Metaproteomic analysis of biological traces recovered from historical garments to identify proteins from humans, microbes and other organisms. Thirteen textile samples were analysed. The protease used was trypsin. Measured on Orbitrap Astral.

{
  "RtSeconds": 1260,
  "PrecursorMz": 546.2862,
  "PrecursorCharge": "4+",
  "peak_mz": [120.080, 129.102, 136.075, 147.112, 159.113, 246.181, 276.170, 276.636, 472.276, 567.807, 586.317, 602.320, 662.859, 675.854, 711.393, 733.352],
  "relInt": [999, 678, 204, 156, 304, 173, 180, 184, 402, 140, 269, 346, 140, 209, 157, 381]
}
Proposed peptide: FKAEASLKEQAFVM(ox)NPEVK, 90%
Chemical formula: C98H156N24O30S
Theoretical neutral mass: 2181.1140 Da
Precursor mass error: +0.8 ppm
Share of listed intensity explained: 77%
Measured neutral mass: 2181.116 Da
Fragment assignments: 120.080: F immonium, 129.102: y1-H2O, 147.112: y1, 246.181: y2, 276.170: b2, 472.276: y4, 586.317: y5, 602.320: b11++, 675.854: b12++, 733.352: y6